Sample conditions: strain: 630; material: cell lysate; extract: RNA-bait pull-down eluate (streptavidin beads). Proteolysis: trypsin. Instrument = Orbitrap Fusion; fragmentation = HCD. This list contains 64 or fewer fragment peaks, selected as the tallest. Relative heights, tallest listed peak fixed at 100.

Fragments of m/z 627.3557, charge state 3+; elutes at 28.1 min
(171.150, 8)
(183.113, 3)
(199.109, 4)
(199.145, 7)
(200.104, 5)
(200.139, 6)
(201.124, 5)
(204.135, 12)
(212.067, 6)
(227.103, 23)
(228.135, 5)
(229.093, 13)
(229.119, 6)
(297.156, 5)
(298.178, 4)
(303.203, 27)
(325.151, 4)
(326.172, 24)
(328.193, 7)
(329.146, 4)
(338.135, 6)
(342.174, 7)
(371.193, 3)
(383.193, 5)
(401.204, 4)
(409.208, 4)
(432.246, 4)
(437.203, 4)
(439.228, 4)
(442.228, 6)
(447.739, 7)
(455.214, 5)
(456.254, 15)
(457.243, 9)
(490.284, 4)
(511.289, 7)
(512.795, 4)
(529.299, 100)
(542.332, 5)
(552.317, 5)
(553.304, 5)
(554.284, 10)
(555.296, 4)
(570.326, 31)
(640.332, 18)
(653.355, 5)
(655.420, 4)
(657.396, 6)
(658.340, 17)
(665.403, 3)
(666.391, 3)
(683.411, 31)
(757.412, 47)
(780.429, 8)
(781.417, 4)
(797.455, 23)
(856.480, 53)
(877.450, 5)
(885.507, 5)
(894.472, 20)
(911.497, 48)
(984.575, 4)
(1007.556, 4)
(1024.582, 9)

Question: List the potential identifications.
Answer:
1. KAQELINNIVVEPEVGK: 0.99

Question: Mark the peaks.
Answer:
204.135 y2
303.203 y3
432.246 y4
529.299 y5
658.340 y6
757.412 y7
856.480 y8
200.139 b2
457.243 b4
570.326 b5
683.411 b6
797.455 b7
911.497 b8
456.254 b8^2
1024.582 b9
512.795 b9^2
511.289 y5-18
640.332 y6-18
183.113 b2-17
439.228 b4-18
552.317 b5-18
553.304 b5-17
665.403 b6-18
780.429 b7-17
894.472 b8-17
447.739 b8-17^2
1007.556 b9-17
542.332 a5
655.420 a6
171.150 VV-28 internal
199.109 EP-28 internal
199.145 VV internal
200.104 AQ internal
201.124 VE-28 internal
227.103 EP internal
228.135 IN internal
229.093 NN internal
229.119 VE internal
326.172 VEP internal
329.146 AQE internal
371.193 QEL internal
383.193 PEVG internal
442.228 AQEL internal
455.214 VEPE internal

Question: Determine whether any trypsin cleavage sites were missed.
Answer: The enzyme failed to cut after K1, giving a count of 1.

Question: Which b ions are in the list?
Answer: b2, b4, b5, b6, b7, b8 and b9.